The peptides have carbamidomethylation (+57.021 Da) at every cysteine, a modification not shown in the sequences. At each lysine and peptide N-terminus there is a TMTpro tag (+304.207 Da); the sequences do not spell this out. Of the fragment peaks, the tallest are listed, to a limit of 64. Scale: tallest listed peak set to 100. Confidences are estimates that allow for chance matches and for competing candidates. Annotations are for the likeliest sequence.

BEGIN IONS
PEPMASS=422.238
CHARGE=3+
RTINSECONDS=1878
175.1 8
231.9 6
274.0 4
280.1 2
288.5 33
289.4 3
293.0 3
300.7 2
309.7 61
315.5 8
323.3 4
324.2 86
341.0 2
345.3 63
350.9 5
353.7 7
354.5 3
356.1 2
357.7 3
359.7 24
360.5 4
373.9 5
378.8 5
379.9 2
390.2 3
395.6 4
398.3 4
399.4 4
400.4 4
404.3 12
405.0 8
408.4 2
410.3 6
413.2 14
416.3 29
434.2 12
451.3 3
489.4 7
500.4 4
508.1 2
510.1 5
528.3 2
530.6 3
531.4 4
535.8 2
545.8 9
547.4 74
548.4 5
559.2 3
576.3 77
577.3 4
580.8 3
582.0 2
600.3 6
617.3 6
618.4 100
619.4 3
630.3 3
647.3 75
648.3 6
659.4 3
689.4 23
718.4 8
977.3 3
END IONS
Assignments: 175.1 -> y(1) +R, 576.3 -> y(4) +CQL, 288.5 -> y(4)^2+, 647.3 -> y(5) +A, 324.2 -> y(5)^2+, 718.4 -> y(6) +A, 359.7 -> y(6)^2+, 434.2 -> b(1) +E, 547.4 -> b(2) +L, 618.4 -> b(3) +A, 309.7 -> b(3)^2+, 689.4 -> b(4) +A, 345.3 -> b(4)^2+, 545.8 -> b(7)^2+ +CQL, 398.3 -> y(3)-H2O, 630.3 -> y(5)-NH3, 548.4 -> b(2) M+1, 577.3 -> y(4) M+1, 619.4 -> b(3) M+1, 648.3 -> y(5) M+1
Call: ELAACQLR
Reliability: very high
Mods: only the fixed ones
Elemental formula: C47[13C]7H94N14[15N]2O16S
Theoretical neutral mass: 1263.6930 Da
Backbone bonds with an ion: 5 of 7
Source protein: Kinesin-1 heavy chain (KIF5B, P33176)
Protein's organism: Homo sapiens
Observed mass: 1263.692 Da
Order not shown by the fragments: C5-L7

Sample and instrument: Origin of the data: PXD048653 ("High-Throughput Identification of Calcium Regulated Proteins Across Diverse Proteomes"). The analysed material came from Homo sapiens. The peptides result from digestion with trypsin. Run on Orbitrap Eclipse, fragmented with CID. MS2 resolution: low (0.5 m/z tolerance).